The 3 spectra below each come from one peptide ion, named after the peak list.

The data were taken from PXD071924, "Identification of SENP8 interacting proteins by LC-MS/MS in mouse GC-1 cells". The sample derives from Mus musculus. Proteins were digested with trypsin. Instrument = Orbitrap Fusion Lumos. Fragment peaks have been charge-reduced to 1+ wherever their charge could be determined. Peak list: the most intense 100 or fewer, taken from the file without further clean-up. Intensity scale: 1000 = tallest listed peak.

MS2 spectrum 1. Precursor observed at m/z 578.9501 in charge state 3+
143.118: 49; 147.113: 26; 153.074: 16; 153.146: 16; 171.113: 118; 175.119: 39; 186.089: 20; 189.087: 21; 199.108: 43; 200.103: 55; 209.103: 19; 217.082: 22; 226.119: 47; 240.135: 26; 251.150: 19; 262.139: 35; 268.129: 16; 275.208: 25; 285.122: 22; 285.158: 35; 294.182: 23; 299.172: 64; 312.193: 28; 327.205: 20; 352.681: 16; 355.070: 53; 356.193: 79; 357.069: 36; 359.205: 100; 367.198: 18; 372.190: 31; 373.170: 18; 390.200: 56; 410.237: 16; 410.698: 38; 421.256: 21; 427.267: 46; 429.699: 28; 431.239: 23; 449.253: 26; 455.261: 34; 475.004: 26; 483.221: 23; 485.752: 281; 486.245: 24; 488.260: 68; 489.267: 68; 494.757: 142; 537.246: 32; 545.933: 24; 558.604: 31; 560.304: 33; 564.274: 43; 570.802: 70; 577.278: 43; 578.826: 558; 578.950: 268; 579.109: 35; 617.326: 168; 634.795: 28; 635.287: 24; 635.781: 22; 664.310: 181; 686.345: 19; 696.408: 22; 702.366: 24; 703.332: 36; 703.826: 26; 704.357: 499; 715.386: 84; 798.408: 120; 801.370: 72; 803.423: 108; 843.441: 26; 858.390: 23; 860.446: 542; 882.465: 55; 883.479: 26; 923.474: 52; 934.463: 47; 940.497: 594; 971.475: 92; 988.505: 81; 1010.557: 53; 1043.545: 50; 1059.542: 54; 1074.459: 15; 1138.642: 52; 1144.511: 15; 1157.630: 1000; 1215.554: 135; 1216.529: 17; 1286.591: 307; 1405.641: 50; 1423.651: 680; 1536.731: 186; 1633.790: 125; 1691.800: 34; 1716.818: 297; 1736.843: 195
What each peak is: 175.119 y1 +R, 577.278 y4 +EC(cam)L, 664.310 y5 +S, 801.370 y6 +H, 858.390 y7 +G, 429.699 y7²⁺, 537.246 y9²⁺ +TN, 1144.511 y10 +A, 1215.554 y11 +A, 1286.591 y12 +A, 1423.651 y13 +H, 1536.731 y14 +I, 1633.790 y15 +P, 199.108 b2 +TP, 312.193 b3 +I, 449.253 b4 +H, 634.795 y12-H2O²⁺, 635.287 y12-NH3²⁺, 1405.641 y13-H2O, 294.182 b3-H2O, 431.239 b4-H2O, 171.113 a2, 421.256 a4, 578.950 parent³⁺
Match: TPIHAAATNGHSEC(cam)LR, probability 99%
Precursor mass error: +1.0 ppm
Cleavages seen: 12 of 15

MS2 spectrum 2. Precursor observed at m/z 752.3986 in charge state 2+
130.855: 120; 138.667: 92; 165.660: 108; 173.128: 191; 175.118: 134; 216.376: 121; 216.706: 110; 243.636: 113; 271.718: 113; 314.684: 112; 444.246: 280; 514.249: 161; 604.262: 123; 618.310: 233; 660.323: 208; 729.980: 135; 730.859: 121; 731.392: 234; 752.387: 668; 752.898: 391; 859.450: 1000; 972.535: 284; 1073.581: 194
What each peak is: 444.246 y4, 618.310 y6 +SS, 731.392 y7 +I, 859.450 y9 +GA, 972.535 y10 +L, 1073.581 y11 +T, 514.249 b5-H2O, 173.128 a2
Match: SLTETLGAISSPEAK, probability 90%
Precursor mass error: -0.1 ppm
Cleavages seen: 6 of 14

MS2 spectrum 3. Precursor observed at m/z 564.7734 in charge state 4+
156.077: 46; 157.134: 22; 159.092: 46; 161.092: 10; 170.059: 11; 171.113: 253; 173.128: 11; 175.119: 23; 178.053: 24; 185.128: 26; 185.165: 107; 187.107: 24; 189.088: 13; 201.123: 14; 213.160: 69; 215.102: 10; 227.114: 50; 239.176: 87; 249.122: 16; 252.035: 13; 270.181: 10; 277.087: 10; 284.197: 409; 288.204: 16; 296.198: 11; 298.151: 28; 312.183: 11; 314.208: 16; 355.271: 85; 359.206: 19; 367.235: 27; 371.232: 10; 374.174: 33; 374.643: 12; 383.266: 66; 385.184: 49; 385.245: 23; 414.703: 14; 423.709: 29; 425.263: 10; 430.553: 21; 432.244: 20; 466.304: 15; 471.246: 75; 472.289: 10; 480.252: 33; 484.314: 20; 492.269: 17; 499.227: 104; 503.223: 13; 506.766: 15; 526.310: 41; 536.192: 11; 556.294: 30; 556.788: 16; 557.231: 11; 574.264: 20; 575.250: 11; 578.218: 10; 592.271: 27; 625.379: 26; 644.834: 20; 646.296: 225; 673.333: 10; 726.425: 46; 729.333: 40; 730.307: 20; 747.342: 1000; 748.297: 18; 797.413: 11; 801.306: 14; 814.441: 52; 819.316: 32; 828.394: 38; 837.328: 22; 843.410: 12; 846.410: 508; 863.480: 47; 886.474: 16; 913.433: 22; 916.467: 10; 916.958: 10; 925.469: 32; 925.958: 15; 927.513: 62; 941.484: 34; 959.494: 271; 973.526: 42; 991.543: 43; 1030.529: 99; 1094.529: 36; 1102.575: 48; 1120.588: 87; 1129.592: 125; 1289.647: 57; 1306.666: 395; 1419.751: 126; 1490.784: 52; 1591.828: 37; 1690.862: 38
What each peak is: 175.119 y1 +R, 312.183 y2 +H, 425.263 y3 +L, 526.310 y4 +T, 625.379 y5 +V, 726.425 y6 +T, 863.480 y7 +H, 432.244 y7²⁺, 991.543 y8 +Q, 1120.588 y9 +E, 1306.666 y10 +W, 1419.751 y11 +I, 1490.784 y12 +A, 1591.828 y13 +T, 925.469 y15²⁺ +EE, 189.088 b2 +ST, 837.328 b8, 973.526 y8-H2O, 1102.575 y9-H2O, 1289.647 y10-NH3, 644.834 y10-H2O²⁺, 916.467 y15-H2O²⁺, 819.316 b8-H2O, 161.092 a2, 296.198 int(VTL-H2O), 314.208 int(VTL), 159.092 immonium W
Match: STAM(ox)EETAIWEQHTVTLHR, probability 99%
Precursor mass error: +0.2 ppm
Cleavages seen: 15 of 18